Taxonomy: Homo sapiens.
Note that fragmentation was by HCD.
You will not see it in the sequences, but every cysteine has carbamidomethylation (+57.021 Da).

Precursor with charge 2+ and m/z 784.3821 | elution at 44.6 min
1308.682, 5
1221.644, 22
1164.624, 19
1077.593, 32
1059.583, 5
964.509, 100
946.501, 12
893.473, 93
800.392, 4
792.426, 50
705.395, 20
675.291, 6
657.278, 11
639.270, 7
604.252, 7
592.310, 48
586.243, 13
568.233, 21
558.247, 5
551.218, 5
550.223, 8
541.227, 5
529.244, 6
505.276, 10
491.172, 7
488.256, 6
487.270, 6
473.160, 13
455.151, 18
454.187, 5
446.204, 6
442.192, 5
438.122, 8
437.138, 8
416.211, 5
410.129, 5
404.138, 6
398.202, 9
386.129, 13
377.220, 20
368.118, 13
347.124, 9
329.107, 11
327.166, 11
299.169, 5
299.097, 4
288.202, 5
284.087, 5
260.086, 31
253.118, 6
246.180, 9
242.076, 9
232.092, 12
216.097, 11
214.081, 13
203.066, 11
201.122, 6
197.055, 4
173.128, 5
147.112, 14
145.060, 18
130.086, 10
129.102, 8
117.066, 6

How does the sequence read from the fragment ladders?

The precursor is at m/z 784.3821, its charge is 2+, and its neutral mass is 1566.750 Da.

With water plus a proton (19.018) as the starting point, the y ladder from the C-terminus reads:
y1 147.112: +128.094 = K
y2 246.180: +99.068 = V
y3 377.220: +131.040 = M
y4 505.276: +128.056 = Q
y5 592.310: +87.034 = S
y6 705.395: +113.085 = L/I
y7 792.426: +87.031 = S
y8 893.473: +101.047 = T
y9 964.509: +71.036 = A
y10 1077.593: +113.084 = L/I
y11 1164.624: +87.031 = S
y12 1221.644: +57.020 = G
y13 1308.682: +87.038 = S
From the last y ion to the intact peptide (MH+): 259.07 = a gap of unknown composition

b ladder (N-terminus first), start = proton (1.007):
b2 145.060: +144.053 = tentatively G + S, order unknown
b3 260.086: +115.026 = D
b5 404.138: +144.052 = tentatively G + S, order unknown
b6 491.172: +87.034 = S
b7 604.252: +113.080 = L/I
b8 675.291: +71.039 = A

That gives (144.053 Da)DSGSLATSLSQMVK; these steps do not settle the rest. Each L may be isoleucine.

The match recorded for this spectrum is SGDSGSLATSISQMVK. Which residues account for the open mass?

144.053 = SG (calculated 144.053)
Peptide mass: 1566.756 Da (calculated).

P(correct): 99%
Fragment assignments:
- y9, 964.509
- y8, 893.473
- y7, 792.426
- y5, 592.310
- y10, 1077.593
- b3, 260.086
- y12, 1221.644
- y6, 705.395
- y3, 377.220
- y11, 1164.624
- b2, 145.060
- y1, 147.112
- b6-H2O, 473.160
- b5-H2O, 386.129
- b7-H2O, 586.243
- y9-H2O, 946.501
- a3, 232.092
- b4-H2O, 329.107
- SQ internal, 216.097
- DS internal, 203.066
- b8-H2O, 657.278
- y4, 505.276
- y1-NH3, 130.086
- y2, 246.180
- b3-H2O, 242.076
- y1-H2O, 129.102
- b6, 491.172
- b7, 604.252
- SL internal, 201.122
- SQMV internal, 446.204
- b5, 404.138
- b8, 675.291
- y4-NH3, 488.256
- a2, 117.066
- y4-H2O, 487.270
- y13, 1308.682
- SISQ internal, 416.211
- SL-CO internal, 173.128
- y10-H2O, 1059.583